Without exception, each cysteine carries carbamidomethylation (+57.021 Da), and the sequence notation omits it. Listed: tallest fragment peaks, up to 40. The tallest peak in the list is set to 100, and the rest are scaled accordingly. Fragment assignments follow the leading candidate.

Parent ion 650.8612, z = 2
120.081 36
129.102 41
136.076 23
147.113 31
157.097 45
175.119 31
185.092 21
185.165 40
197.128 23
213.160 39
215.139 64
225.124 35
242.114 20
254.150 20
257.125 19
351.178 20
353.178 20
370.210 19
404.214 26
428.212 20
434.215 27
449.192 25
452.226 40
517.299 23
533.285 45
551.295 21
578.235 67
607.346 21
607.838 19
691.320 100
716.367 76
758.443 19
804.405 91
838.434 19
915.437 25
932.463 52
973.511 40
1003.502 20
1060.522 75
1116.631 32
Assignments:
ion	m/z
y1-H2O	129.10
y1	147.11
a2	157.10
b2	185.09
b3	242.11
y4	404.21
y5	517.30
y12++	607.35
y7	758.44
y11	1116.63
Interpretation: SPGSTIQILGAEK
How sure: 0.99
Chemical formula: C56H97N15O20; Theoretical neutral mass: 1299.7034 Da; Bonds covered: 7 of 12; Precursor neutral mass: 1299.708 Da; Order not shown by the fragments: S4-I6, Q7-I8, G10-E12
Probable co-eluting peptide: ELGAQLIENCR/2 at m/z 651.83, with y1 175.12, y3 449.19, y4 578.24, y5 691.32, y6 804.41, y7 932.46, y8 1003.50, y9 1060.52

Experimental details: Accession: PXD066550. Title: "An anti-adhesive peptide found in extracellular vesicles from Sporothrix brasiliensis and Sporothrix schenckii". The material is from Sporothrix sp. Digest: trypsin. Data were collected with HCD fragmentation on Orbitrap Exploris 480.